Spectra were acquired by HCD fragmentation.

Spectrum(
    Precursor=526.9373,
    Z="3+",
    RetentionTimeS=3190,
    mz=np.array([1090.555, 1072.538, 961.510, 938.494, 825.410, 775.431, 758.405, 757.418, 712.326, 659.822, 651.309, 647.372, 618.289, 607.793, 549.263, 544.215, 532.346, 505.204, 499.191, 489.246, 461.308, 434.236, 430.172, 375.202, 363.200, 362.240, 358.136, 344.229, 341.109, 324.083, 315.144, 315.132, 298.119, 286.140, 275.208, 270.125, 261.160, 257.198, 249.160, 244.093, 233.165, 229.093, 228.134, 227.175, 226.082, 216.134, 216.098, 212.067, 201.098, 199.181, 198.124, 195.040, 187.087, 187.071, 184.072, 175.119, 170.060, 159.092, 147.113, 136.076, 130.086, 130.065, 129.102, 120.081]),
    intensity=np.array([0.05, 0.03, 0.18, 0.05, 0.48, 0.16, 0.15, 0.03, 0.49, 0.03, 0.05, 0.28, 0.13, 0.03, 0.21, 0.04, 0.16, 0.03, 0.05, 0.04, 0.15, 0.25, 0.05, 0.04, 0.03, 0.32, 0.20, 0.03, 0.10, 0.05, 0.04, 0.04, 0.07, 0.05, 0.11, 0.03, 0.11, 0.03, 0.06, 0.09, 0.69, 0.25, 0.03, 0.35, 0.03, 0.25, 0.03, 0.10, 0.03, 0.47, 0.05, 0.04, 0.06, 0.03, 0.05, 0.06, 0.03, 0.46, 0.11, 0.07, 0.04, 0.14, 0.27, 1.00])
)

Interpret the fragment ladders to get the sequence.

The neutral mass calculated from the precursor m/z 526.9373 and charge 3+ is 1577.790 Da.

y ladder from the C-terminus, baseline water + proton = 19.018:
y1 147.113: +128.095 = K
y2 275.208: +128.095 = K
y3 362.240: +87.032 = S
y4 461.308: +99.068 = V
y5 532.346: +71.038 = A
y6 647.372: +115.026 = D
y7 775.431: +128.059 = Q
y8 961.510: +186.079 = W
y9 1090.555: +129.045 = E
What remains between the final y ion and the whole peptide (MH+)? 488.24 = a gap, left open

b ladder, starting at 1.007 for a proton, read from the N-terminus:
b2 261.160: +260.153 = a gap consistent with F + L/I
b3 375.202: +114.042 = N
b4 489.246: +114.044 = N
b5 618.289: +129.043 = E

From these steps alone: [260.153]NNEWQDAVSKK.

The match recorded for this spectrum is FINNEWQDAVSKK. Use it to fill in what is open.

The gap of 260.153 is FI, calculated 260.152.
Total: 1577.784 Da calculated, 1577.790 Da from the precursor.

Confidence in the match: confident
What each peak is: 120.081 imm F; 129.102 y1-H2O+; 130.086 y1-NH3+; 147.113 y1+; 159.092 imm W; 187.071 DA internal; 198.124 SK-H2O internal; 201.098 NN-CO internal; 216.098 NE-CO internal; 216.134 SK internal; 226.082 NE-H2O internal; 228.134 IN internal; 229.093 NN internal; 233.165 a2+; 244.093 NE internal; 257.198 y2-H2O+; 261.160 b2+; 275.208 y2+; 286.140 DAV internal; 315.132 QDA internal; 315.144 WQ internal; 344.229 y3-H2O+; 358.136 NNE internal; 362.240 y3+; 375.202 b3+; 430.172 NEW internal; 461.308 y4+; 489.246 b4+; 532.346 y5+; 544.215 NNEW internal; 618.289 b5+; 647.372 y6+; 651.309 y11-NH3++; 659.822 y11++; 757.418 y7-H2O+; 758.405 y7-NH3+; 775.431 y7+; 961.510 y8+; 1072.538 y9-H2O+; 1090.555 y9+